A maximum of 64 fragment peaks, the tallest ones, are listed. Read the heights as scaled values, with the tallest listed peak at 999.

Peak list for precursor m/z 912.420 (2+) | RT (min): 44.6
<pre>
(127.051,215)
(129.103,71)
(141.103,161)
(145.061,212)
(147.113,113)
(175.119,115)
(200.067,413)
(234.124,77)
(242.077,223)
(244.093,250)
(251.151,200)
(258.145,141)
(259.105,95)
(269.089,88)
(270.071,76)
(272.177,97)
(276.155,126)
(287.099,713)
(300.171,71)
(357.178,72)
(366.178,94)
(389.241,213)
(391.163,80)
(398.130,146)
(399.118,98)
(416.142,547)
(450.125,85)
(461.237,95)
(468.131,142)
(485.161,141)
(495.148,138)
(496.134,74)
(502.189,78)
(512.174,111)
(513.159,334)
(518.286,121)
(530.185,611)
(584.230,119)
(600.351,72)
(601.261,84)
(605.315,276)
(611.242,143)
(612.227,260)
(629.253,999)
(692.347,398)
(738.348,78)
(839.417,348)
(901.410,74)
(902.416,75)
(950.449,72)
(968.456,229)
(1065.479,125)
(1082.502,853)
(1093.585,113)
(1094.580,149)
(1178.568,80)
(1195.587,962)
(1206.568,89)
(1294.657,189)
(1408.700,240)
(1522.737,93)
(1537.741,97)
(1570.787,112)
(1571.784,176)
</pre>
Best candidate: D[+57.0215]NENVINEFSSELEK
Confidence: 25%
Lower-ranked matches: [+57.0215]-DNENVINEFSSELEK (confidence 20%)
These differ only in where the modification sits.
Labelled peaks (top candidate):
  129.10 y1-H2O
  145.06 a1
  147.11 y1
  244.09 int NE
  258.15 y2-H2O
  259.11 a2
  269.09 b2-H2O
  270.07 b2-NH3
  276.16 y2
  287.10 b2
  357.18 int INE
  389.24 y3
  391.16 int NEF
  398.13 b3-H2O
  399.12 b3-NH3
  416.14 b3
  502.19 a4
  512.17 b4-H2O
  513.16 b4-NH3
  518.29 y4
  530.19 b4
  601.26 a5
  605.32 y5
  611.24 b5-H2O
  612.23 b5-NH3
  629.25 b5
  692.35 y6
  839.42 y7
  950.45 y8-H2O
  968.46 y8
  1065.48 y9-NH3
  1082.50 y9
  1178.57 y10-NH3
  1195.59 y10
  1294.66 y11
  1408.70 y12
  1537.74 y13

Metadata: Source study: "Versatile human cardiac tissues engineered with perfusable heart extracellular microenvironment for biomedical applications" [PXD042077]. The sample originates from Sus scrofa domesticus. Conditions of this sample: material: decellularized heart extracellular matrix hydrogel. Proteins were cut into peptides with trypsin. Spectra were acquired by HCD fragmentation; the instrument was Q Exactive HF.